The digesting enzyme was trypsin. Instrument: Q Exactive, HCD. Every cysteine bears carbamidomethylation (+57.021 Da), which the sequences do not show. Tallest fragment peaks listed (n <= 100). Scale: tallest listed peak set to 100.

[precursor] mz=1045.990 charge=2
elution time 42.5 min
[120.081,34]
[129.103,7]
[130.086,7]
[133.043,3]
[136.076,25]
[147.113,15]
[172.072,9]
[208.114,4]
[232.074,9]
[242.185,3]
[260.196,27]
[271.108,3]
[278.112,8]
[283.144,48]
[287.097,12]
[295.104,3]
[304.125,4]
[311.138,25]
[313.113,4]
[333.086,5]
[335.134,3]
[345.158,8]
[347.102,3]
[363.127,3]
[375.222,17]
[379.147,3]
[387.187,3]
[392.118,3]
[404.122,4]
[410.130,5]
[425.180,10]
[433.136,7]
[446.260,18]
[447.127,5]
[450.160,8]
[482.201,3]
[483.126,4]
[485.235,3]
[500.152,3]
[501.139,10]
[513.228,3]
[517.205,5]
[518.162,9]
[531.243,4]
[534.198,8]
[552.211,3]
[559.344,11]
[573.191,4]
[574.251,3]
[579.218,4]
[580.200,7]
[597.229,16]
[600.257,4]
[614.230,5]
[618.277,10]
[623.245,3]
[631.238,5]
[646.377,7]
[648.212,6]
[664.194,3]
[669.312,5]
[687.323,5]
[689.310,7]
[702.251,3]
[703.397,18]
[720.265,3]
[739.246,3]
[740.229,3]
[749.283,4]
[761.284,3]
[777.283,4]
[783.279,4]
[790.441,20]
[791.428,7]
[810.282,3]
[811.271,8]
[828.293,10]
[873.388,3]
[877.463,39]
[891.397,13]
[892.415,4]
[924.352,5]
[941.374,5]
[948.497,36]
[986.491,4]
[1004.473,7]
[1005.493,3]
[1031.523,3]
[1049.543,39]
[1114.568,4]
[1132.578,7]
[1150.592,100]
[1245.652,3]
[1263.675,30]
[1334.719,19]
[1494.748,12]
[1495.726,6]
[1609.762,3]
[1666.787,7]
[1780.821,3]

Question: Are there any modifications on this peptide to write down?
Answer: No, there is none to report.

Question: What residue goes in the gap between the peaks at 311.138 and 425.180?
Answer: gap=114.042; residue=asparagine (N); residue mass=114.043

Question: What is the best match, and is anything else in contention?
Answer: FYNGDCAITTASSGSLADIK
Posterior probability: 99%

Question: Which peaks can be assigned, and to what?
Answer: 120.081 imm(F), 129.103 y1-H2O, 130.086 y1-NH3, 133.043 imm(C(cam)), 136.076 imm(Y), 147.113 y1, 172.072 internal NG, 232.074 internal CA, 242.185 y2-H2O, 260.196 y2, 278.112 internal YN, 283.144 a2, 287.097 internal NGD, 311.138 b2, 333.086 internal GDC, 335.134 internal YNG, 345.158 internal CAI, 347.102 internal DCA, 375.222 y3, 387.187 internal SLAD, 404.122 internal GDCA, 425.180 b3, 446.260 y4, 447.127 internal NGDC, 450.160 internal YNGD, 482.201 b4, 559.344 y5, 579.218 b5-H2O, 580.200 b5-NH3, 597.229 b5, 646.377 y6, 703.397 y7, 739.246 b6-H2O, 740.229 b6-NH3, 810.282 b7-H2O, 811.271 b7-NH3, 828.293 b7, 877.463 y9, 924.352 b8-NH3, 941.374 b8, 948.497 y10, 1031.523 y11-H2O, 1049.543 y11, 1132.578 y12-H2O, 1150.592 y12, 1245.652 y13-H2O, 1263.675 y13, 1334.719 y14, 1494.748 y15, 1609.762 y16, 1666.787 y17, 1780.821 y18

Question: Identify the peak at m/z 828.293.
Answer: The annotation at m/z 828.293 is b7, which stands for the first 7 residues (FYNGDCA), charge 1+.

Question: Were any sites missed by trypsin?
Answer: Count: 0.